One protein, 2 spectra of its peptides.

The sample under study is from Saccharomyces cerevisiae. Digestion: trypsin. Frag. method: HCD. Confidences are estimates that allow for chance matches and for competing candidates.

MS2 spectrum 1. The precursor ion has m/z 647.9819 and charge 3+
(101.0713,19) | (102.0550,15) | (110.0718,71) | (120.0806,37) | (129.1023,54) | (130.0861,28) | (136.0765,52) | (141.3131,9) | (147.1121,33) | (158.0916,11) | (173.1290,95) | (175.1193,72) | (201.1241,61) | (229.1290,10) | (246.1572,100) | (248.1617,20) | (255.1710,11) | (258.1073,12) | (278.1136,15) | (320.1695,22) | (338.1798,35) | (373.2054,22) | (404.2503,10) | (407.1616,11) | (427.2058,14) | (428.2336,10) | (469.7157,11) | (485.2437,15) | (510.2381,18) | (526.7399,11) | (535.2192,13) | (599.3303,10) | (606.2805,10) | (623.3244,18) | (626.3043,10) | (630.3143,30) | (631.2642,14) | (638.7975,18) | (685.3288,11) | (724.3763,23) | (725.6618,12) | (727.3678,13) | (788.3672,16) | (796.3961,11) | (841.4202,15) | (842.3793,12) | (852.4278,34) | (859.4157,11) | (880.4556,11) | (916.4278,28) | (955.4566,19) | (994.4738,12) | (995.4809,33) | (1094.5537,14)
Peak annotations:
175.1193,y1 +R
427.2058,y3 +HD
788.3672,y6 +TLM[Oxidation]
859.4157,y7 +A
916.4278,y8 +G
201.1241,b2 +SI
338.1798,b3 +H
485.2437,b4 +F
727.3678,b6 +LE
841.4202,b7 +N
955.4566,b8 +N
158.0916,y1-NH3
510.2381,y4-CH4SO
623.3244,y5-CH4SO
724.3763,y6-CH4SO
842.3793,y7-NH3
852.4278,y8-CH4SO
320.1695,b3-H2O
469.7157,b8-NH3 2+
173.1290,a2
102.0550,imm(E)
110.0718,imm(H)
120.0806,imm(F)
Peptide: SIHFLENNAGATLM[Oxidation]HDR
Estimated confidence: secure
Runners-up: none close

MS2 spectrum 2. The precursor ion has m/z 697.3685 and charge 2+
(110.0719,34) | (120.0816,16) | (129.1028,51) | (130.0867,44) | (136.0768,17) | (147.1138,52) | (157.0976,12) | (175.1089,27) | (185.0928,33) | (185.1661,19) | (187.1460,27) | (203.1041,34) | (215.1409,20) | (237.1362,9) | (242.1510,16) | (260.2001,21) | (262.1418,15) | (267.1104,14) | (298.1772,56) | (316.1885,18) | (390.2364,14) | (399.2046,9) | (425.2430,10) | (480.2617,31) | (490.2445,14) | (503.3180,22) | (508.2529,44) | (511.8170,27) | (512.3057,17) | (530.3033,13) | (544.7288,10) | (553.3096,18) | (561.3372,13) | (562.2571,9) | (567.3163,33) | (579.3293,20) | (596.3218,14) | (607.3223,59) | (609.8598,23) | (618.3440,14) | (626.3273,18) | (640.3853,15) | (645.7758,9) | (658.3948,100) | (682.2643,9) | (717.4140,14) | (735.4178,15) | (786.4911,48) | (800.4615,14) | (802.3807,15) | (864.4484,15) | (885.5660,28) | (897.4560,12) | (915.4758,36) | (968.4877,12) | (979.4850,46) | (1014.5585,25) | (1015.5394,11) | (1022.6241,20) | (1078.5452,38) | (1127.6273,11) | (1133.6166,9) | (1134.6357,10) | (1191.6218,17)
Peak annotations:
147.1138,y1 +K
262.1418,y2 +D
390.2364,y3 +K
503.3180,y4 +L
618.3440,y5 +D
717.4140,y6 +V
864.4484,y7 +M[Oxidation]
979.4850,y8 +D
490.2445,y8 2+
1078.5452,y9 +V
1191.6218,y10 +L
596.3218,y10 2+
203.1041,b2 +TT
316.1885,b3 +L
129.1028,y1-H2O
130.0867,y1-NH3
1014.5585,y9-CH4SO
185.0928,b2-H2O
298.1772,b3-H2O
175.1089,a2
Peptide: TTLVDM[Oxidation]VDLKDK
Estimated confidence: secure
Runners-up: none close

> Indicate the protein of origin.
Ubiquinone biosynthesis monooxygenase COQ6, mitochondrial (COQ6, P53318).

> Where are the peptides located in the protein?
TTLVDMVDLKDK (57-68), SIHFLENNAGATLMHDR (91-107).

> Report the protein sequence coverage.
The coverage comes to 29 of 479 residues, or 6%.